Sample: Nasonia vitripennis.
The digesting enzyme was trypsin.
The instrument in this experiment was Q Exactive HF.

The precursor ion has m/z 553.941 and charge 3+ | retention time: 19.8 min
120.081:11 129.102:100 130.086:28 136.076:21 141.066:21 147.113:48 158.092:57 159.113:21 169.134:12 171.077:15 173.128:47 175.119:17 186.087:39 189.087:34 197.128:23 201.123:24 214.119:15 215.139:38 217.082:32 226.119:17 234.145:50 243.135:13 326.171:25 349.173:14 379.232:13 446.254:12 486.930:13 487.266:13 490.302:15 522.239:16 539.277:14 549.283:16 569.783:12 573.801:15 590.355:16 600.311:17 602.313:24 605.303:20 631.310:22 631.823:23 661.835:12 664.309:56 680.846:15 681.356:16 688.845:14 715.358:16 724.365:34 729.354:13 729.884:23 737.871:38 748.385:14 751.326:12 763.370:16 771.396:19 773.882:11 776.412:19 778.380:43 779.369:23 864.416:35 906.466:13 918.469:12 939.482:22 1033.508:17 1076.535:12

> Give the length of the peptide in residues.
Length: 15 residues.

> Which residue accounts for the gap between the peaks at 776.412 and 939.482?
It works out to 163.070, which fits tyrosine (Y) (residue mass 163.063).

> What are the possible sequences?
NANVNAHYADLKDSK, high

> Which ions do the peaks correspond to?
y1-H2O = 129.102; y1-NH3 = 130.086; imm Y = 136.076; y1 = 147.113; a2 = 158.092; b2 = 186.087; y2 = 234.145; y3 = 349.173; y5 = 590.355; y11^2+ = 631.310; y12^2+ = 680.846; y13-NH3^2+ = 729.354; y13^2+ = 737.871; y7 = 776.412; y8 = 939.482; y9 = 1076.535

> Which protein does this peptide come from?
DRBM domain-containing protein (A0A7M7IS27), residues 271 to 285; the same sequence is also encoded elsewhere (other genes: 3).